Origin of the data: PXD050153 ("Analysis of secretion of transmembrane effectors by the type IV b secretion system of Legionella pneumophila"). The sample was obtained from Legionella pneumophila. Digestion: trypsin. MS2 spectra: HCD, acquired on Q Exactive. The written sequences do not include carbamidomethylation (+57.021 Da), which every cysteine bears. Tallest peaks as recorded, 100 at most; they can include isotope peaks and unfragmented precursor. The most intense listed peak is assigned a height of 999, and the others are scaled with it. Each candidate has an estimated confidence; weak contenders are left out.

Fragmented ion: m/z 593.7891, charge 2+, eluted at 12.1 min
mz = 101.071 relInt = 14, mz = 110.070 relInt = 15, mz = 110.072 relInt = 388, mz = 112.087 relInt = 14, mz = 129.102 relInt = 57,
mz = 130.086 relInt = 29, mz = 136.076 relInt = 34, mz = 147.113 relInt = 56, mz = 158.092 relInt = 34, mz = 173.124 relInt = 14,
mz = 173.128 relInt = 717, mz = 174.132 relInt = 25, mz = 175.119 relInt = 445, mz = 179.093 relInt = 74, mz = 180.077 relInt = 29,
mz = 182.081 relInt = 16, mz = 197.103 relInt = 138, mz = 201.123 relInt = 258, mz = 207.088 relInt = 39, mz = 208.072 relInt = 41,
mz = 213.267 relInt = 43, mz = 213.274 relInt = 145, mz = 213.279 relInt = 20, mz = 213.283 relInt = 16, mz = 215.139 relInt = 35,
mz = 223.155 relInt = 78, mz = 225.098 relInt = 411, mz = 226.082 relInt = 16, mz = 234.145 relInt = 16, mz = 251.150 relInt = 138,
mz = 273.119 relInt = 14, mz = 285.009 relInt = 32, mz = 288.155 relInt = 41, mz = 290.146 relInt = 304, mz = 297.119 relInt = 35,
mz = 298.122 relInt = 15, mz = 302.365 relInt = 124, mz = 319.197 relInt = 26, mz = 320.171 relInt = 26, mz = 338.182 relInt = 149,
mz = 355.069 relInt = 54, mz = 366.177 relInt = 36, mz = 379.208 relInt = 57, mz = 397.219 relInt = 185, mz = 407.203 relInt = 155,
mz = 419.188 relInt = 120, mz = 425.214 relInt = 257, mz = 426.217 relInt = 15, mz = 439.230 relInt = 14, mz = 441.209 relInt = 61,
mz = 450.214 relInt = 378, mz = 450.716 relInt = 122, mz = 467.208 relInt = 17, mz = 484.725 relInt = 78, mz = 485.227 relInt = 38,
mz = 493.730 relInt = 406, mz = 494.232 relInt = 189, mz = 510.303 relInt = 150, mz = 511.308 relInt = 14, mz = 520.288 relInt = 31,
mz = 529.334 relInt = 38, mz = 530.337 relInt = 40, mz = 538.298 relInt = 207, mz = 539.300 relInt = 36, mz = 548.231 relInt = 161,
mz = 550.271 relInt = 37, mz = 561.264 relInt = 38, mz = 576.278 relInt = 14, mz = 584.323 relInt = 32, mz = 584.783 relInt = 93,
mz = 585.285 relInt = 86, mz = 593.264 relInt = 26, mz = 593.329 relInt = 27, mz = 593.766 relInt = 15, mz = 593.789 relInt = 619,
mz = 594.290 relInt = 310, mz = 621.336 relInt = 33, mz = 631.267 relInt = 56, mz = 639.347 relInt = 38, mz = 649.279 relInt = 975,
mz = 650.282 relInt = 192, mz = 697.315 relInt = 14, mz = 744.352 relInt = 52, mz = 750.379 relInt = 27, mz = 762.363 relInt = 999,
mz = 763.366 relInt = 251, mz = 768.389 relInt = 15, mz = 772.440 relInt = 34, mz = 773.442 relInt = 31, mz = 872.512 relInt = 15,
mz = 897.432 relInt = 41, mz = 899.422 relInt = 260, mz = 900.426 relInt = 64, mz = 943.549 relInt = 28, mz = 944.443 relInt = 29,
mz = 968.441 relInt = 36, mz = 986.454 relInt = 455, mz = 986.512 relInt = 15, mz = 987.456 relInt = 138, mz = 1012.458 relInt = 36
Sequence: SLSHLTEEDR
Certainty: secure, 99%
Modified residues: none; Molecular formula: C48H79N15O20; Calculated monoisotopic mass: 1185.5626 Da; Matched intensity: 88%; Order taken from the database: none
Assigned peaks: y1 175.119 | y2 290.146 | y3 419.188 | y4 548.231 | y5 649.279 | y6 762.363 | y7 899.422 | y7++ 450.214 | y8 986.454 | y8++ 493.730 | y9++ 550.271 | b2 201.123 | b3 288.155 | b4 425.214 | b5 538.298 | b6 639.347 | b7 768.389 | b8 897.432 | b9 1012.458 | y1-NH3 158.092 | y2-NH3 273.119 | y5-H2O 631.267 | y6-H2O 744.352 | y7-H2O++ 441.209 | y8-H2O 968.441 | y8-H2O++ 484.725 | b4-H2O 407.203 | b5-H2O 520.288 | b6-H2O 621.336 | b7-H2O 750.379 | a2 173.128 | a4 397.219 | a5 510.303 | prec-H2O++ 584.783 | prec++ 593.789 | internal-SH-CO 197.103 | internal-SH-H2O 207.088 | internal-LT 215.139 | internal-HL-CO 223.155 | internal-SH 225.098 | internal-HL 251.150 | internal-LSH-H2O 320.171 | internal-LSH 338.182 | internal-SHLT 439.230 | H immonium 110.072 | R-NH3 immonium 112.087 | a2 13C 174.132 | b4 13C 426.217 | y7++ 13C 450.716 | y8-H2O++ 13C 485.227 | y8++ 13C 494.232 | a5 13C 511.308 | b5 13C 539.300 | prec-H2O++ 13C 585.285 | prec++ 13C 594.290 | y5 13C 650.282 | y6 13C 763.366 | y7 13C 900.426 | y8 13C 987.456